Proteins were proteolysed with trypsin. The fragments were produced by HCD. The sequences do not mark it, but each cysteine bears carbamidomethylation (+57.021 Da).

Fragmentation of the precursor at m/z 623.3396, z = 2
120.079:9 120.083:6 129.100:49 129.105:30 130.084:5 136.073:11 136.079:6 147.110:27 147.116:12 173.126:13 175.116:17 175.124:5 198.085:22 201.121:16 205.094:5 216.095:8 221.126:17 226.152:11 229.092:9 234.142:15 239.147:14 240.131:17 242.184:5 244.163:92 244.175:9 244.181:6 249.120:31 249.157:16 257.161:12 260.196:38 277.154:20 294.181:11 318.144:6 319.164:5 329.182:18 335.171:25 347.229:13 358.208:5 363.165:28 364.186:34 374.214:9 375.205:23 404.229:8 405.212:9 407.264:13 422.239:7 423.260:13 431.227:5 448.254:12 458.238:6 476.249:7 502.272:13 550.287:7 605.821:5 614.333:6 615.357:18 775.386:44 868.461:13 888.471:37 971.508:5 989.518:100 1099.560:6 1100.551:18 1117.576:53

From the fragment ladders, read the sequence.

From precursor m/z 623.3396 and charge 2+, the neutral mass comes to 1244.665 Da.

y ions, from the C-terminus, starting at water plus a proton (19.018):
y1 175.116: +156.098 = R
y3 374.214: +199.098 = a gap that fits A + Q (order open)
y4 502.272: +128.058 = Q
y5 615.357: +113.085 = L/I
y6 775.386: +160.029 = C(+57.02)
y7 888.471: +113.085 = L/I
y8 989.518: +101.047 = T
y9 1117.576: +128.058 = Q
Intact peptide (MH+) less the final y ion: 128.10 = K

b ladder, read from the N-terminal end, beginning with a proton (1.007):
b2 257.161: +256.154 = a gap that fits K + Q (order open)
b3 358.208: +101.047 = T

These steps get as far as KQTLCLQ[gap 199.098]R, leaving the gaps open. Each L may be isoleucine.

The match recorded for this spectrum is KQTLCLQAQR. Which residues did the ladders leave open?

The gap of 199.098 is AQ, calculated 199.096.
Its calculated mass is 1244.666 Da, and the precursor gives 1244.665.

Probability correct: 99%
Ion assignments:
y(1) 175.116
b(2)-H2O 239.147
b(2)-NH3 240.131
b(2) 257.161
b(3) 358.208
y(3) 374.214
y(4) 502.272
y(9)-H2O++ 550.287
prec-H2O++ 614.333
y(5) 615.357
y(6) 775.386
y(7) 888.471
y(8)-H2O 971.508
y(8) 989.518
y(9)-H2O 1099.560
y(9)-NH3 1100.551
y(9) 1117.576